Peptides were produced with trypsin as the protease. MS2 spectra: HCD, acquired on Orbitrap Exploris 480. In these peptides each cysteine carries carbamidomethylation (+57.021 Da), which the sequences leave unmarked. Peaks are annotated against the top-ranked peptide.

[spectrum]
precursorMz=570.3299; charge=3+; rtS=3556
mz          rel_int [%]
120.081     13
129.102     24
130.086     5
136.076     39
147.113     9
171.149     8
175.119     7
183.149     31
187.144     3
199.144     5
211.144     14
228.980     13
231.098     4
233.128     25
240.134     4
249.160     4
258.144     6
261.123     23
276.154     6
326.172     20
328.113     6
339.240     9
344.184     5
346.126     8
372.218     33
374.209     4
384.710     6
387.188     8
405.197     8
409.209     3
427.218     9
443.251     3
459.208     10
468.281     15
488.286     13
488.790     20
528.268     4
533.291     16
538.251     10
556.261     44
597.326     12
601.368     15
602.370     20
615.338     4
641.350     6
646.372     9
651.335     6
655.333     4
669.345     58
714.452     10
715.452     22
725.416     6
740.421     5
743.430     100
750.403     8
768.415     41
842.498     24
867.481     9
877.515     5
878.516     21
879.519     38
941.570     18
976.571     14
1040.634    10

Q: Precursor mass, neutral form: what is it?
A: 1707.968 Da, found by subtracting 1.00728 from the m/z and multiplying the difference by 3.

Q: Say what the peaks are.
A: 147.11 (y1) | 276.15 (y2) | 405.20 (y3) | 533.29 (y4) | 646.37 (y5) | 743.43 (y6) | 372.22 (y6++) | 842.50 (y7) | 941.57 (y8) | 1040.63 (y9) | 211.14 (b2) | 326.17 (b3) | 427.22 (b4) | 556.26 (b5) | 669.35 (b6) | 768.42 (b7) | 867.48 (b8) | 129.10 (y1-H2O) | 130.09 (y1-NH3) | 258.14 (y2-H2O) | 387.19 (y3-H2O) | 725.42 (y6-H2O) | 409.21 (b4-H2O) | 538.25 (b5-H2O) | 651.34 (b6-H2O) | 750.40 (b7-H2O) | 183.15 (a2) | 528.27 (a5) | 641.35 (a6) | 740.42 (a7) | 171.15 (VV-CO internal) | 199.14 (VV internal) | 231.10 (TE internal) | 328.11 (DTE-H2O internal) | 339.24 (PLK internal) | 344.18 (TEI internal) | 346.13 (DTE internal) | 443.25 (TEIV internal) | 459.21 (LDTE internal) | 468.28 (PLKE internal) | 597.33 (PLKEE internal)

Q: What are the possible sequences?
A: PLDTEIVVVPLKEEK
Estimated probability: 0.99